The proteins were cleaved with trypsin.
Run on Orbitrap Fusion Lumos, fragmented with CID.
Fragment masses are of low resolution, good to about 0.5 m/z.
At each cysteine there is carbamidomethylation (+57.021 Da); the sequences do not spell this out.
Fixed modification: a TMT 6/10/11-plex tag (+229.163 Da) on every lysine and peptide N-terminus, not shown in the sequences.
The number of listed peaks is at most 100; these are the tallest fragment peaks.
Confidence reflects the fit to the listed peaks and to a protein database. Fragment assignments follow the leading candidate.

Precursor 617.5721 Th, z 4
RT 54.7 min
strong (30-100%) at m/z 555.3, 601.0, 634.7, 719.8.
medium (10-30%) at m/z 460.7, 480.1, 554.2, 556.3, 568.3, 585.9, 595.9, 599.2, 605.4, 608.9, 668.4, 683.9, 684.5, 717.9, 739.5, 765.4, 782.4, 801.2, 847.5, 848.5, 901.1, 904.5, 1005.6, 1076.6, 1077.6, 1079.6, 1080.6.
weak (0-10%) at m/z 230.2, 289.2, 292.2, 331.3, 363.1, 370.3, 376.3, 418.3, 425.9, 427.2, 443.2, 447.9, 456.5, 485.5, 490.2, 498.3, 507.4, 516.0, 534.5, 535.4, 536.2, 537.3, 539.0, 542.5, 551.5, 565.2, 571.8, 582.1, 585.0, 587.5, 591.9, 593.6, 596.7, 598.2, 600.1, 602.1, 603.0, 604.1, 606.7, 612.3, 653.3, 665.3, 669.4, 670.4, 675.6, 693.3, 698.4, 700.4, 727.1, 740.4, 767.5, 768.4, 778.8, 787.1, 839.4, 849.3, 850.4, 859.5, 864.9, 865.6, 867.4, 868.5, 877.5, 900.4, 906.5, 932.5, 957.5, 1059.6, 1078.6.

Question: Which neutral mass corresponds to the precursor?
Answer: 2466.259 Da [(m/z − 1.00728) × 4].

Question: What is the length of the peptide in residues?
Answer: Peptide length = 22 residues.

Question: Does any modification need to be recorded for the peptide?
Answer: Negative.

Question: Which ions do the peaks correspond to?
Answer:
427.2	y_3
537.3	y_5-H2O
555.3	y_5
556.3	y_5 isotope
587.5	b_4
601.0	y_11++
634.7	b_11++
668.4	y_6
683.9	b_12++ or y_13-H2O++
719.8	b_13++
739.5	y_7
740.4	y_7 isotope
765.4	b_21+++
801.2	b_14++
867.4	y_8
868.5	y_8 isotope

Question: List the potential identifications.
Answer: ASQASTHGNLAVAYQALGAHDR
Confidence in the match: 99%

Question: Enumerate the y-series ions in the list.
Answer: y3, y5, y6, y7, y8 and y11.

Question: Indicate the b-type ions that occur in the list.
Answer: b4, b11, b13, b14 and b21.

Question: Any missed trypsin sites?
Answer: No site was missed.